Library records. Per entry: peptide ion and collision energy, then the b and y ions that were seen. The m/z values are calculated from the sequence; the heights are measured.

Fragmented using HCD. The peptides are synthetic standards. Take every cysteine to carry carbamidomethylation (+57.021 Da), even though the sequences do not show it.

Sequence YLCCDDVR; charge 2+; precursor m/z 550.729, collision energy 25
(175.119 3) (y1)
(274.187 25) (y2)
(277.155 21) (b2)
(389.214 3) (y3)
(412.655 35) (y6^2+)
(437.185 8) (b3)
(469.197 12) (y7^2+)
(504.241 5) (y4)
(664.272 24) (y5)
(824.303 100) (y6)
(827.270 4) (b6)
(937.387 12) (y7)

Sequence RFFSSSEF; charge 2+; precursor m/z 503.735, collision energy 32
(166.086 100) (y1)
(269.642 1) (b4^2+)
(304.177 3) (b2)
(451.245 11) (b3)
(538.277 11) (b4)
(625.309 21) (b5)
(712.341 40) (b6)
(841.384 91) (b7)

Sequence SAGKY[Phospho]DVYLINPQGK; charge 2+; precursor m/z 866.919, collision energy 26
(147.113 6) (y1)
(204.134 4) (y2)
(344.193 5) (b4)
(429.246 97) (y4)
(539.236 6) (b9^2+)
(543.289 100) (y5)
(587.223 16) (b5)
(656.373 29) (y6)
(702.249 21) (b6)
(759.374 14) (y12^2+)
(769.457 40) (y7)
(787.884 67) (y13^2+)
(801.318 38) (b7)
(823.403 8) (y14^2+)
(932.520 50) (y8)
(964.381 36) (b8)
(1031.588 5) (y9)
(1077.465 49) (b9)
(1146.615 7) (y10)
(1190.549 85) (b10)
(1304.592 62) (b11)
(1389.645 27) (y11)

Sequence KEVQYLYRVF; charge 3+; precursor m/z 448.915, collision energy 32
(166.086 12) (y1)
(243.140 1) (b4^2+)
(258.145 5) (b2)
(265.155 2) (y2)
(357.213 8) (b3)
(421.256 8) (y3)
(485.272 12) (b4)
(540.795 3) (b8^2+)
(584.319 100) (y4)
(648.335 15) (b5)
(697.403 30) (y5)
(860.466 7) (y6)